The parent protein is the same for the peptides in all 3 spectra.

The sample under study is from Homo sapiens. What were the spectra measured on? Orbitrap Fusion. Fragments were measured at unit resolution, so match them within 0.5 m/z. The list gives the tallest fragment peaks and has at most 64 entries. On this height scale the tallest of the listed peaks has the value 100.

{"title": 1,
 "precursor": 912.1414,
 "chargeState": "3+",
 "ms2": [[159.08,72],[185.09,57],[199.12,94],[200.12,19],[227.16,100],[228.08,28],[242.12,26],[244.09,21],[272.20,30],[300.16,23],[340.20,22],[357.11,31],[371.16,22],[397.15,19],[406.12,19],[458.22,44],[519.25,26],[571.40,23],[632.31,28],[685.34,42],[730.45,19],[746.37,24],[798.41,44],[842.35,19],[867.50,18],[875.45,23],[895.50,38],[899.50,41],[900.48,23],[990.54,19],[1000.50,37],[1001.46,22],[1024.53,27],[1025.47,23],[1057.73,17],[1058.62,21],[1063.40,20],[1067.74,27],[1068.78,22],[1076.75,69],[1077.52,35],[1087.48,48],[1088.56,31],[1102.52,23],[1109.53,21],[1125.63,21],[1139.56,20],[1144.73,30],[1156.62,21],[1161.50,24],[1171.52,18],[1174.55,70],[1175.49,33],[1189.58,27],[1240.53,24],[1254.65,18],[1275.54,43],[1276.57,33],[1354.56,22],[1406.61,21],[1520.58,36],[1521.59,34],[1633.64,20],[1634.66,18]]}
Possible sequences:
* LLLQDPGNHLINMTSSTTLNLSADR(+10.01) - 0.99
Marked peaks: 227.16 is b2, 199.12 is a2, 1174.55 is y11, 1076.75 is y20^2, 185.09 is y1, 1087.48 is y10, 798.41 is y7, 458.22 is y4, 1275.54 is y12 or b24^2, 685.34 is y6, 899.50 is y8, 1000.50 is y9, 1520.58 is y14, 1521.59 is y14 isotope, 1175.49 is y11 isotope, 1088.56 is y10 isotope, 1067.74 is y20-H2O^2, 571.40 is y5, 900.48 is y8 isotope, 300.16 is y2, 371.16 is y3, 340.20 is b3, 1001.46 is y9 isotope, 1406.61 is y13, 1156.62 is y11-H2O, 1139.56 is b21^2, 1633.64 is y15, 730.45 is b13^2, 990.54 is y18-H2O^2, 1634.66 is y15 isotope, 1254.65 is y23^2

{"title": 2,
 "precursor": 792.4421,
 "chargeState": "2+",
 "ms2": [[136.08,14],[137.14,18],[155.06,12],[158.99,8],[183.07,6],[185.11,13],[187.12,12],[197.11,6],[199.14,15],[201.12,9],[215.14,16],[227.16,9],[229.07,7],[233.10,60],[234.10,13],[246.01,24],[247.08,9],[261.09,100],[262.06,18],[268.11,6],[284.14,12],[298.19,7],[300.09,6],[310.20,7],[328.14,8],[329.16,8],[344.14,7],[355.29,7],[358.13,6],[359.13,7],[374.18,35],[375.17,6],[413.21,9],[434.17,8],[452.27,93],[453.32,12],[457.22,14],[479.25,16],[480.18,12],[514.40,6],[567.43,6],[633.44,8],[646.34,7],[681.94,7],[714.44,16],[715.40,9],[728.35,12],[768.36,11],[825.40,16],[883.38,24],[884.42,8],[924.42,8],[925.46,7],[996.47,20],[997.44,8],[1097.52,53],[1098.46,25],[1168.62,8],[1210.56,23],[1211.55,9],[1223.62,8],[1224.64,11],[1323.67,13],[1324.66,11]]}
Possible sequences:
* IFLITLDNSDPSLK(+8.01) - 0.99
Marked peaks: 261.09 is b2, 452.27 is y4, 233.10 is a2, 1097.52 is y10, 374.18 is b3, 1098.46 is y10 isotope, 883.38 is y8, 1210.56 is y11, 996.47 is y9, 137.14 is y1-H2O, 1323.67 is y12, 453.32 is y4 isotope, 155.06 is y1, 1324.66 is y12 isotope, 768.36 is y7, 884.42 is y8 isotope, 997.44 is y9 isotope, 434.17 is y4-H2O, 355.29 is y3, 375.17 is b3 isotope, 268.11 is y2, 567.43 is y5

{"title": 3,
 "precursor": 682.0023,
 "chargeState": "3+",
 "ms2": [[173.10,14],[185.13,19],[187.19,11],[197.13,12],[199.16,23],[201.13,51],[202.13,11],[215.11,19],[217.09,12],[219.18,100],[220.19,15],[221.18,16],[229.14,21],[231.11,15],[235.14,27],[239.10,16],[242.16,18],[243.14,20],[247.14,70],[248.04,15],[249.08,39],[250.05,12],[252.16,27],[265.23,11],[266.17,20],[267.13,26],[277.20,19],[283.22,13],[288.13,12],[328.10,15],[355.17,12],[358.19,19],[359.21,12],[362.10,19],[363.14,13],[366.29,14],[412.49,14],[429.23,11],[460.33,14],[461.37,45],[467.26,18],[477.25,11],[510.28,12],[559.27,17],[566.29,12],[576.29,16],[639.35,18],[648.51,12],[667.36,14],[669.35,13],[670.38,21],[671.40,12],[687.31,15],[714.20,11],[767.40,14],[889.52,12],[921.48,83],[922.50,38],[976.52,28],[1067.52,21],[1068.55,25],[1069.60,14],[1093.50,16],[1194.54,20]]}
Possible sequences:
* VFVDIEFTGDPHQFEQK(+8.01) - 0.99
Marked peaks: 219.18 is a2, 921.48 is y7, 247.14 is b2, 461.37 is b4 or y7^2, 922.50 is y7 isotope, 229.14 is b2-H2O, 670.38 is y5-NH3 or b12-H2O^2, 1194.54 is y10, 266.17 is y2-NH3, 559.27 is y4, 1093.50 is y9, 687.31 is y5, 328.10 is b3-H2O, 669.35 is y5-H2O, 283.22 is y2, 265.23 is y2-H2O

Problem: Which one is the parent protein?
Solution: Ubiquitin conjugation factor E4 A (UBE4A, Q14139).

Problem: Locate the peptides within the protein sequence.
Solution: IFLITLDNSDPSLK (91-104), LLLQDPGNHLINMTSSTTLNLSADR (142-166), VFVDIEFTGDPHQFEQK (725-741).

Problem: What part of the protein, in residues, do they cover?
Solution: Of the 1066 residues in the protein, the peptides cover 56, or 5%.